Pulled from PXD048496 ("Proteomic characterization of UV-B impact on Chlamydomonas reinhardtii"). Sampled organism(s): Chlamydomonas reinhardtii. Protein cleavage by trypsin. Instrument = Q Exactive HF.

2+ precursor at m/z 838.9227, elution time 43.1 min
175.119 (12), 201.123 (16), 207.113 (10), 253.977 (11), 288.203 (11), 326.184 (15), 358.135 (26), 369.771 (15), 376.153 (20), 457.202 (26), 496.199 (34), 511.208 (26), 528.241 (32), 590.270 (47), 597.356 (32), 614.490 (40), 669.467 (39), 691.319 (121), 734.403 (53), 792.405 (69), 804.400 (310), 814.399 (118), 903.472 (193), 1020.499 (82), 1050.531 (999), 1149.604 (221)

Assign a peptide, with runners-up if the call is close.
AVDNQVFVLTC[+57.0215]SPAR
Posterior probability: 99%

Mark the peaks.
y1 at 175.119, y3-NH3 at 326.184, int DNQ at 358.135, int VDNQ at 457.202, b5-NH3 at 511.208, b5 at 528.241, y5 at 590.270, y6 at 691.319, y7 at 804.400, y8 at 903.472, y9 at 1050.531, y10 at 1149.604

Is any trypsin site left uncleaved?
No missed sites.

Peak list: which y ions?
y1, y5, y6, y7, y8, y9 and y10.

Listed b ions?
b5.